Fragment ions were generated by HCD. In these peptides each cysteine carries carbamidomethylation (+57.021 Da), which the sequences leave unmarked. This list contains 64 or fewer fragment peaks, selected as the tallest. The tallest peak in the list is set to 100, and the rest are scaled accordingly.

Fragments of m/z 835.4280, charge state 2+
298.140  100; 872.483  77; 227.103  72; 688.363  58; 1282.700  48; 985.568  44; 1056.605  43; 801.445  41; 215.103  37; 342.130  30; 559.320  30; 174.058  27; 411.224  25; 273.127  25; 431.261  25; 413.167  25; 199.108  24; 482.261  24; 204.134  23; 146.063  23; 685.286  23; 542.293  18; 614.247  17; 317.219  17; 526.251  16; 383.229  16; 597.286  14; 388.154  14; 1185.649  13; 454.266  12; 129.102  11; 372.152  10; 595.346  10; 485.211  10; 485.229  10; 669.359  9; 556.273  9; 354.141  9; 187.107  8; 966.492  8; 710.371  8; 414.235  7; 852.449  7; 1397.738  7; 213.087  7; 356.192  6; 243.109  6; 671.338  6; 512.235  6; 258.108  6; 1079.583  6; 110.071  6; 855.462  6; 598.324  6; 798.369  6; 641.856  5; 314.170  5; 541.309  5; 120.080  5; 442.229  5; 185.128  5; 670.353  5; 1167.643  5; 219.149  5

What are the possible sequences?
(ac)-MVDPEALAIEQNLGK, high

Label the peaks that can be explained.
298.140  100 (int(PEA)); 872.483  77 (y(8)); 227.103  72 (int(PE)); 688.363  58 (y(6)); 1282.700  48 (y(12)); 985.568  44 (y(9)); 1056.605  43 (y(10)); 801.445  41 (y(7)); 215.103  37 (int(VD)); 342.130  30 (int(DPE)); 559.320  30 (y(5)); 174.058  27 (b(1)); 411.224  25 (int(PEAL)); 273.127  25 (b(2)); 431.261  25 (y(4)); 413.167  25 (int(DPEA)); 199.108  24 (int(PE-CO)); 482.261  24 (int(PEALA)); 204.134  23 (y(2)); 146.063  23 (a(1)); 685.286  23 (b(6)); 542.293  18 (y(5)-NH3); 614.247  17 (b(5)); 317.219  17 (y(3)); 526.251  16 (?); 383.229  16 (?); 597.286  14 (?); 388.154  14 (b(3)); 1185.649  13 (y(11)); 454.266  12 (?); 129.102  11 (y(1)-H2O); 372.152  10 (int(EQN)); 595.346  10 (int(PEALAI)); 485.211  10 (b(4)); 485.229  10 (?); 669.359  9 (?); 556.273  9 (?); 354.141  9 (int(EQN-H2O)); 187.107  8 (y(2)-NH3); 966.492  8 (?); 710.371  8 (?); 414.235  7 (y(4)-NH3); 852.449  7 (?); 1397.738  7 (y(13)); 213.087  7 (int(DP)); 356.192  6 (int(QNL)); 243.109  6 (int(QN)); 671.338  6 (y(6)-NH3); 512.235  6 (?); 258.108  6 (int(EQ)); 1079.583  6 (?); 110.071  6 (?); 855.462  6 (y(8)-NH3); 598.324  6 (?); 798.369  6 (b(7)); 641.856  5 (y(12)++); 314.170  5 (int(EAL)); 541.309  5 (?); 120.080  5 (?); 442.229  5 (int(AIEQ)); 185.128  5 (int(AL)); 670.353  5 (y(6)-H2O); 1167.643  5 (y(11)-H2O); 219.149  5 (?)

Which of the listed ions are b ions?
b1, b2, b3, b4, b5, b6 and b7.

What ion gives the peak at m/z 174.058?
m/z 174.058 = b(1); the first residue (M), charge 1+.

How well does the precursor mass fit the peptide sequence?
m/z calculated: 835.4269. Resulting error: +1.3 ppm.

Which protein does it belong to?
Microtubule-associated protein 1B (MAP1B, P46821), residues 2219 to 2233.